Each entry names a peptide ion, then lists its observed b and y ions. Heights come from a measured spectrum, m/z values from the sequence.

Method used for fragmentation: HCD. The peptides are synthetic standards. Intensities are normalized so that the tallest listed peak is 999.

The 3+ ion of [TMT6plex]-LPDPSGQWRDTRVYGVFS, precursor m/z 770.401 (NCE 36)
253.118	100	y2
343.254	350	b1
440.307	10	b2
555.334	749	b3
633.843	10	b9^2
691.357	80	b10^2
693.352	10	y11^2
739.419	20	b5
757.381	10	y12^2
796.440	10	b6
877.934	999	y15^2
924.499	10	b7
928.489	150	y8
983.974	100	y17^2
1043.516	20	y9

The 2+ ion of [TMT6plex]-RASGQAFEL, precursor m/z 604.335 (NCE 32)
132.102	40	y1
261.145	40	y2
301.185	20	b4^2
365.214	80	b5^2
386.271	20	b1
400.732	250	b6^2
408.213	20	y3
474.267	420	b7^2
538.788	999	b8^2
601.362	10	b4
729.421	40	b5
800.458	90	b6
947.526	60	b7
1076.569	30	b8

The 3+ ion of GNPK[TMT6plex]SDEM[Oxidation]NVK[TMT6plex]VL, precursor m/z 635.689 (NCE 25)
172.072	91	b2
231.170	91	y2
474.791	91	y6^2
479.246	91	b7^2
552.763	136	b8^2
588.428	999	y3
609.785	136	b9^2
626.382	136	b4
659.319	272	b10^2
687.497	182	y4
801.540	227	y5
828.441	136	b6
867.497	136	y11^2
948.575	45	y6
957.484	91	b7

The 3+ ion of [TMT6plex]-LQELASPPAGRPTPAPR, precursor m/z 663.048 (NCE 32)
343.254	500	b1
558.817	500	y11^2
600.355	500	b3
638.362	999	y6
675.391	999	b11^2
694.394	500	y14^2
784.477	500	b5
822.944	999	y16^2
871.509	999	b6

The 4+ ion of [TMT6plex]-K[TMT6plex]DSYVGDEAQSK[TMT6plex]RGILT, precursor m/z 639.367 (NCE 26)
351.731	999	b2^2
395.247	91	b3^2
526.313	91	b5^2
601.875	272	y9^2
612.337	454	b7^2
666.396	454	y10^2
676.859	272	b8^2
927.002	272	y15^2

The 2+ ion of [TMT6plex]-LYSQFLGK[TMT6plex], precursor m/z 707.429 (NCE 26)
343.254	999	b1
376.276	200	y1
433.297	709	y2
506.318	549	b2
546.381	460	y3
593.350	250	b3
693.450	480	y4
721.408	400	b4
821.508	190	y5
868.477	390	b5
908.540	539	y6
981.561	480	b6
1038.582	100	b7
1071.604	829	y7

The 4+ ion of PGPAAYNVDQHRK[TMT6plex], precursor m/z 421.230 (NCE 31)
155.081	180	b2
252.134	90	b3
266.503	20	y4^3
266.692	40	y2^2
323.171	360	b4
335.222	90	y3^2
337.868	30	y6^3
376.276	130	y1
394.208	859	b5
399.251	629	y4^2
430.237	30	y8^3
456.764	949	y5^2
506.298	679	y6^2
509.946	30	y11^3
557.272	180	b6
563.320	999	y7^2
644.852	190	y8^2
671.315	70	b7
680.370	120	y9^2
715.889	120	y10^2

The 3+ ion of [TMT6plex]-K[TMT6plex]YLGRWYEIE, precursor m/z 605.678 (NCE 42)
148.060	999	y1
261.145	371	y2
294.218	542	b1^2
375.749	457	b2^2
432.291	514	b3^2
460.802	542	b4^2
538.853	371	b5^2
587.428	228	b1
631.892	143	b6^2
713.424	200	b7^2
750.491	86	b2
777.945	171	b8^2
952.452	257	y7
1065.536	143	y8
1228.600	171	y9

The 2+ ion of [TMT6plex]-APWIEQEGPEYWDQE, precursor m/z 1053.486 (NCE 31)
148.060	40	y1
276.119	470	y2
301.207	929	b1
391.146	340	y3
398.260	50	b2
577.225	290	y4
584.339	559	b3
697.423	939	b4
740.289	120	y5
826.466	879	b5
954.525	719	b6
966.384	100	y7
1023.405	130	y8
1083.567	999	b7
1140.589	789	b8
1366.684	430	b10
1529.747	180	b11

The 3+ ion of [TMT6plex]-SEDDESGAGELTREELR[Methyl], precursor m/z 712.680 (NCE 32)
189.135	689	y1
302.219	549	y2
317.202	100	b1
431.261	120	y3
446.245	140	b2
465.772	480	y7^2
558.804	60	y9^2
560.304	110	y4
561.272	440	b3
594.323	50	y10^2
622.833	60	y11^2
666.349	589	y12^2
676.299	709	b4
730.871	999	y13^2
788.384	500	y14^2
788.868	559	b13^2
805.341	390	b5
845.898	160	y15^2
853.389	130	b14^2
892.373	60	b6
910.419	120	y16^2
917.911	619	b15^2
949.395	180	b7
974.453	360	b16^2
1020.432	90	b8
1077.453	60	b9
1206.496	180	b10

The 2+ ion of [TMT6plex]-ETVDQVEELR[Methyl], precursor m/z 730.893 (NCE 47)
189.135	999	y1
302.219	579	y2
359.213	529	b1
431.261	110	y3
460.260	400	b2
559.329	200	b3
659.372	20	y5
674.356	599	b4
787.431	80	y6
802.414	260	b5
901.483	40	b6
1001.526	10	y8
1030.525	20	b7
1102.574	10	y9

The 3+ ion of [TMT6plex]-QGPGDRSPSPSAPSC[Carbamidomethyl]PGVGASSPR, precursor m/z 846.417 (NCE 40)
175.119	160	y1
272.172	260	y2
358.229	370	b1
359.204	50	y3
414.222	40	y9^2
415.250	210	b2
420.730	220	b6^2
446.236	40	y4
464.246	70	b7^2
517.273	80	y5
556.288	150	b9^2
569.324	60	b4
574.294	340	y6
648.331	210	b11^2
673.363	100	y7
683.849	300	b12^2
684.351	539	b5
730.384	140	y8
732.376	80	b13^2
775.892	130	b14^2
827.437	999	y9
855.907	160	b15^2
927.450	400	y19^2
932.944	230	b17^2
987.468	160	y10
1010.989	60	b19^2
1046.508	50	b20^2
1062.000	110	y22^2
1074.500	240	y11
1090.511	200	y23^2
1111.569	90	b9
1171.552	729	y12
1242.590	160	y13
1329.622	100	y14
1366.691	100	b12
1426.674	180	y15
1610.759	120	y17
1697.791	40	y18

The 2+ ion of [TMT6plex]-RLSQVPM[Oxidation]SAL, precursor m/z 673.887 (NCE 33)
132.102	90	y1
203.139	130	y2
290.171	60	y3
386.271	70	b1
407.261	320	b5^2
437.206	30	y4
455.787	300	b6^2
499.355	40	b2
529.305	559	b7^2
534.259	829	y5
572.821	829	b8^2
586.387	40	b3
608.339	999	b9^2
714.446	200	b4
813.514	859	b5
1057.603	50	b7
1144.635	20	b8